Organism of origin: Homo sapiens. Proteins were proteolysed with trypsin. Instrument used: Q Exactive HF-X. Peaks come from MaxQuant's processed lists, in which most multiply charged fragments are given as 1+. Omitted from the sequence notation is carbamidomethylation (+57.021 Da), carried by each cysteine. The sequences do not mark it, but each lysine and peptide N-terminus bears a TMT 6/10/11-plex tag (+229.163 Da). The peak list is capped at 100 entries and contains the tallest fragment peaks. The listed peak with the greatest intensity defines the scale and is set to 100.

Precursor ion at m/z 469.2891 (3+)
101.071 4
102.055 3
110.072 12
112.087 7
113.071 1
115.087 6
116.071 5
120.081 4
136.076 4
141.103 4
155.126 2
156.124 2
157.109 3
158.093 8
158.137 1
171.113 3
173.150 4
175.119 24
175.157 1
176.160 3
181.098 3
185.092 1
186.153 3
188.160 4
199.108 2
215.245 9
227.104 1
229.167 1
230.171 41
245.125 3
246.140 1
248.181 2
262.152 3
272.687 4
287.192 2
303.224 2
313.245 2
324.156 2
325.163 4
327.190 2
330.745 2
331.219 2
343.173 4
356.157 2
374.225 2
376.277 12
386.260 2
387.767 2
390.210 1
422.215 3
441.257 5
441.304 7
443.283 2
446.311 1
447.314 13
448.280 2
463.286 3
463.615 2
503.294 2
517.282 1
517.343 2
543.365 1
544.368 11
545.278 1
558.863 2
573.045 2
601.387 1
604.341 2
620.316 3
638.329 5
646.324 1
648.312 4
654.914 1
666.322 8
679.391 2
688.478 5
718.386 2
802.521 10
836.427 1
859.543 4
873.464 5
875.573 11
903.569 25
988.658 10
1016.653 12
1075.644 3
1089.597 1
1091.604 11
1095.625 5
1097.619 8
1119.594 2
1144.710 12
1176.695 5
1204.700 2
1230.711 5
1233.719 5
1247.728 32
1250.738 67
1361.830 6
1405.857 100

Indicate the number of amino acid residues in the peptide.
Peptide length = 8 residues.

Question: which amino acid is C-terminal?
Arginine, written R.

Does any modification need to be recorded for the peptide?
No, none.

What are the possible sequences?
TKNTLQSR - 0.99

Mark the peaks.
101.071 immonium Q | 112.087 immonium R-NH3 | 157.109 y1-H2O | 158.093 y1-NH3 | 175.119 y1 | 230.171 whole tag | 245.125 y2-NH3 | 262.152 y2 | 303.224 a1 | 331.219 b1 | 390.210 y3 | 443.283 b4-H2O^2 | 463.286 precursor-H2O^3 | 463.615 precursor-NH3^3 | 503.294 y4 | 604.341 y5 | 688.478 b2 | 718.386 y6 | 802.521 b3 | 875.573 a4 | 903.569 b4 | 988.658 a5 | 1016.653 b5 | 1075.644 y7 | 1144.710 b6 | 1405.857 precursor

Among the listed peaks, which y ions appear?
y1, y2, y3, y4, y5, y6 and y7.

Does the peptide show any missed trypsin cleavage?
It contains 1, located after K2.